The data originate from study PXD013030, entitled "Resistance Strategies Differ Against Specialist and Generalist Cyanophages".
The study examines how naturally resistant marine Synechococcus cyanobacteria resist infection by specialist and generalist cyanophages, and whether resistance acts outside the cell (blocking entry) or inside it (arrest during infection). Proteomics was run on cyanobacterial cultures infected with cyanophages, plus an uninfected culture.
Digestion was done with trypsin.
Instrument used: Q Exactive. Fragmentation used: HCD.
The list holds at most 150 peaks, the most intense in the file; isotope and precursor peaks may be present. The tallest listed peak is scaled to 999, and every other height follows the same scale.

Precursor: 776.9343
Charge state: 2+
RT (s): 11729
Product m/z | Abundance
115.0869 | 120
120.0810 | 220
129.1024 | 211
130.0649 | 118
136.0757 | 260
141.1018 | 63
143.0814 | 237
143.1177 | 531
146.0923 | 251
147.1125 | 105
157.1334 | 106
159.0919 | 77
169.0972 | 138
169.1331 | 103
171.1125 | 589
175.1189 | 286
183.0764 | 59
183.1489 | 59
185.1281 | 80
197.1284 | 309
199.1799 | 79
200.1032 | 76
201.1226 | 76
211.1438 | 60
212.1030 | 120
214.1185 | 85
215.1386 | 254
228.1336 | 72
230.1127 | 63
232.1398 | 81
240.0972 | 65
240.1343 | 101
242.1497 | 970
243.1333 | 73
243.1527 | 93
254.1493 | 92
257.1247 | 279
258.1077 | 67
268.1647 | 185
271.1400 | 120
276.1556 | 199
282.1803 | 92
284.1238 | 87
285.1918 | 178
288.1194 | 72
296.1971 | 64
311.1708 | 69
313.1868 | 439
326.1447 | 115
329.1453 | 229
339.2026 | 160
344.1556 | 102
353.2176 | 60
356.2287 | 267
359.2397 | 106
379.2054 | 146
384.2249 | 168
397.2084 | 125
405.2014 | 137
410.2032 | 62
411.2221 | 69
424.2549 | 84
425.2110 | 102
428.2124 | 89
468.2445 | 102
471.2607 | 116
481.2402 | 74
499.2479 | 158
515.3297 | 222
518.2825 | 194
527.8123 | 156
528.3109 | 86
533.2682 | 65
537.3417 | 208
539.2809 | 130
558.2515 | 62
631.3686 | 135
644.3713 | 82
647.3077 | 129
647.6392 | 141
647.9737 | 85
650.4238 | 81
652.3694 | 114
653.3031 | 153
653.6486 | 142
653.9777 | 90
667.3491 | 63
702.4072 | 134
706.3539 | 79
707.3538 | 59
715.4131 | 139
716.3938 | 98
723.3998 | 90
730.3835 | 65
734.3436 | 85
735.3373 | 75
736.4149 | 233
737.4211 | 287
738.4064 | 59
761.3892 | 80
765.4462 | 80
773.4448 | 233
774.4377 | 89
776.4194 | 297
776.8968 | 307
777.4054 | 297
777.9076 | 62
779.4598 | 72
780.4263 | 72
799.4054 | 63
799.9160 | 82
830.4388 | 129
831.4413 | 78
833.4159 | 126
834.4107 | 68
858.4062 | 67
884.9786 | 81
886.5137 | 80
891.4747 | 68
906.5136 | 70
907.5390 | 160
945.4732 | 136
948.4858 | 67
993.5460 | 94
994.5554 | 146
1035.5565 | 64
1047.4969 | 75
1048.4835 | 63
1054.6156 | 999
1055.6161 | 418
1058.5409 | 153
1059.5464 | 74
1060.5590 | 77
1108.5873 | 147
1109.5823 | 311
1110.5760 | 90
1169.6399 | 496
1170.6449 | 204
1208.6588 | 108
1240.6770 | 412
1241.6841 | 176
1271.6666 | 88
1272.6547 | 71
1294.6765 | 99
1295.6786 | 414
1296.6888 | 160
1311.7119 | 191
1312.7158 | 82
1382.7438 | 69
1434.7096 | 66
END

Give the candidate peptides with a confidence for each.
GLAAADPAIAALIEKE (99%)

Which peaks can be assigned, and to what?
276.1556: y2 +KE | 405.2014: y3 +E | 518.2825: y4 +I | 631.3686: y5 +L | 702.4072: y6 +A | 773.4448: y7 +A | 886.5137: y8 +I | 1054.6156: y10 +PA | 527.8123: y10(2+) | 1169.6399: y11 +D | 1240.6770: y12 +A | 1311.7119: y13 +A | 1382.7438: y14 +A | 171.1125: b2 +GL | 242.1497: b3 +A | 313.1868: b4 +A | 384.2249: b5 +A | 499.2479: b6 +D | 667.3491: b8 +PA | 780.4263: b9 +I | 1294.6765: y13-NH3 | 481.2402: b6-H2O | 143.1177: a2 | 285.1918: a4 | 356.2287: a5 | 214.1185: int AAA | 258.1077: int AAD | 282.1803: int PAI | 284.1238: int ADP | 329.1453: int AAAD | 353.2176: int PAIA | 397.2084: int DPAI | 424.2549: int PAIAA | 537.3417: int PAIAAL | 243.1527: b3 M+1 | 528.3109: y10(2+) M+1 | 1055.6161: y10 M+1 | 1170.6449: y11 M+1 | 1241.6841: y12 M+1 | 1312.7158: y13 M+1

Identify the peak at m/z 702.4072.
The peak at m/z 702.4072 belongs to y6, i.e. the last 6 residues (ALIEKE), charge 1+.

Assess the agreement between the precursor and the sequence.
Theoretical m/z 776.9327; mass error +2.1 ppm.

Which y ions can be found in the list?
y2, y3, y4, y5, y6, y7, y8, y10, y11, y12, y13 and y14.